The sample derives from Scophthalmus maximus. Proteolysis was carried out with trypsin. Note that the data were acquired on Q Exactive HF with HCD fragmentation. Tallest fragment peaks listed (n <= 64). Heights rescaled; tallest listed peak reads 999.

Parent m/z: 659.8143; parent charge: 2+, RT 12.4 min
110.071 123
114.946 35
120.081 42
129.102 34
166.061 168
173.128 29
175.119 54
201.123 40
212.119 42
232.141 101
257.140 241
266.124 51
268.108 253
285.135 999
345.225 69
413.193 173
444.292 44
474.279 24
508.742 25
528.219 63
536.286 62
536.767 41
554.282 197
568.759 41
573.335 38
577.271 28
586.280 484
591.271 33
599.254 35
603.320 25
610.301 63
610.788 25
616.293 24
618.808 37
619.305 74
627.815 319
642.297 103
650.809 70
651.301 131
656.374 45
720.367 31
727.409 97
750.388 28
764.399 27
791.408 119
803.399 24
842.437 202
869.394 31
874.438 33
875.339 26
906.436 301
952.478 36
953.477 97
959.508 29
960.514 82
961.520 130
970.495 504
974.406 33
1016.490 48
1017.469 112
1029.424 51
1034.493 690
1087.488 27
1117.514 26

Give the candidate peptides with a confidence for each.
FHQDAM[+15.9949]EVLGR
Probability: 99%
Close rivals: -

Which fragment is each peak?
immonium H = 110.071; immonium F = 120.081; y1 = 175.119; y2 = 232.141; a2 = 257.140; int. HQ = 266.124; b2 = 285.135; y3 = 345.225; b3 = 413.193; y4 = 444.292; y9-H2O^2 = 508.742; b4 = 528.219; y10-CH4SO^2 = 554.282; y5 = 573.335; y10-H2O^2 = 577.271; y10^2 = 586.280; b5 = 599.254; precursor-CH4SO^2 = 627.815; precursor-H2O^2 = 650.809; precursor-NH3^2 = 651.301; y6-CH4SO = 656.374; y6 = 720.367; y7-CH4SO = 727.409; y7 = 791.408; y8-CH4SO = 842.437; b7 = 875.339; y8 = 906.436; y9-CH4SO = 970.495; b8 = 974.406; y9-H2O = 1016.490; y9-NH3 = 1017.469; y9 = 1034.493; b9 = 1087.488

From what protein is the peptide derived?
Spectrin beta chain (F2P81_008765, A0A6A4T577), residues 1870 to 1880 (shared; other genes: 2).

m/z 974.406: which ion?
The peak at m/z 974.406 is assigned to b8, which represents the first 8 residues (FHQDAMEV), charge 1+.

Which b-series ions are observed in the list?
b2, b3, b4, b5, b7, b8 and b9.